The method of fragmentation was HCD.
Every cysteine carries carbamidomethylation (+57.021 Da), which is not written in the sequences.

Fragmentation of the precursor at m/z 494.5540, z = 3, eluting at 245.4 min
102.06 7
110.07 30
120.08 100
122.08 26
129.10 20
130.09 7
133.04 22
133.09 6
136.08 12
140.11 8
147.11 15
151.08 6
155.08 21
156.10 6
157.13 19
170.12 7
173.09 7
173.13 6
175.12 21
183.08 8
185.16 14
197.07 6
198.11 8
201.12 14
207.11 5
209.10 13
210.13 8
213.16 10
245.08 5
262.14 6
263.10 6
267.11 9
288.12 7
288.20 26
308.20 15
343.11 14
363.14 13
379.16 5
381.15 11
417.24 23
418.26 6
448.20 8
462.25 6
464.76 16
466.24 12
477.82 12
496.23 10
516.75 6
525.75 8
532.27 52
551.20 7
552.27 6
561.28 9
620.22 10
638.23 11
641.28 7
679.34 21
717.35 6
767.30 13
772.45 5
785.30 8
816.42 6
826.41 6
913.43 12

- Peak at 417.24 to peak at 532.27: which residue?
  The spacing of 115.03 matches aspartate (D), whose residue mass is 115.03.

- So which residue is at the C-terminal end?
  Arginine, written R.

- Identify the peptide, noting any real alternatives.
  EACAHSFFDELR
Chance of being right: 99%

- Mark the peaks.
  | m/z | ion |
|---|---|
| 102.06 | a(1) |
| 110.07 | imm. H |
| 120.08 | imm. F |
| 133.04 | imm. C(cam) |
| 173.09 | a(2) |
| 175.12 | y(1) |
| 183.08 | b(2)-H2O |
| 209.10 | int. AH |
| 245.08 | int. DE |
| 263.10 | int. FD |
| 288.20 | y(2) |
| 343.11 | b(3)-H2O |
| 417.24 | y(3) |
| 516.75 | y(8)-H2O^2+ |
| 525.75 | y(8)^2+ |
| 532.27 | y(4) |
| 551.20 | b(5)-H2O |
| 552.27 | y(9)-H2O^2+ |
| 638.23 | b(6)-H2O |
| 641.28 | y(10)^2+ |
| 679.34 | y(5) |
| 785.30 | b(7)-H2O |
| 826.41 | y(6) |
| 913.43 | y(7) |